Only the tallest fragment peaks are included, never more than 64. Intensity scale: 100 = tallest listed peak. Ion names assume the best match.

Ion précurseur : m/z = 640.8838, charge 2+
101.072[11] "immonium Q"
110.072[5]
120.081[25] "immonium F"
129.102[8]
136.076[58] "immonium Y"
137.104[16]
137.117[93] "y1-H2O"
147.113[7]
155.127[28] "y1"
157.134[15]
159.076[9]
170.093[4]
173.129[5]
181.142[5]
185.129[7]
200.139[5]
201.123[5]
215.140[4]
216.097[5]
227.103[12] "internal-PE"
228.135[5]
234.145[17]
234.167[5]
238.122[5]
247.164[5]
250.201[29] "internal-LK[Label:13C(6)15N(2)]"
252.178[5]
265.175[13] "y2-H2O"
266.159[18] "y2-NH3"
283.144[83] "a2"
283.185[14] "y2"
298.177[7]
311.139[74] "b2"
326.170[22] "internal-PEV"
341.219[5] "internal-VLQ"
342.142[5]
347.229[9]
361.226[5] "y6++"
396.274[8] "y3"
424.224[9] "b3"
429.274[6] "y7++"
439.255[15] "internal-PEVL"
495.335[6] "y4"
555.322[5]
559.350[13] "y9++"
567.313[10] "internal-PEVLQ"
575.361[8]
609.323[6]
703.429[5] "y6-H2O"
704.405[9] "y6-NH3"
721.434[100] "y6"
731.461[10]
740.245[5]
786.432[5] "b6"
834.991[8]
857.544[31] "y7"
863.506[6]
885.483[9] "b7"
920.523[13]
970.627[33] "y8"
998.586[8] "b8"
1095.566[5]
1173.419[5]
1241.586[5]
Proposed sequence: YFLK[Label:13C(6)15N(2)]PEVLQK[Label:13C(6)15N(2)] (99%)
Modified residues: a heavy SILAC label on K4 and a heavy SILAC label on K10; Explained intensity: 76%; Cleavages seen: 8 of 9; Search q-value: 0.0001; Protein match: Neutral cholesterol ester hydrolase 1 (NCEH1, Q6PIU2); Protein positions: 168-177; Taxon: Homo sapiens; Measured neutral mass: 1279.753 Da; Order taken from the database: P5-E6

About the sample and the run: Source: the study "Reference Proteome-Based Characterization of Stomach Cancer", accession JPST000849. Organism(s): Homo sapiens. Quantitative proteomic characterization of stomach (gastric) cancer cell lines using a SILAC-labelled reference proteome as an internal standard. Several gastric cancer cell lines (SNU-1, SNU-5, SNU-16, MKN-45, MKN-74) were analysed with replicates and peptide fractionation. Sample details: strain: SNU-1; material: cells; health: stomach cancer; fraction: fraction 7. The proteins had been digested by trypsin. Instrument = Q Exactive; fragmentation = HCD.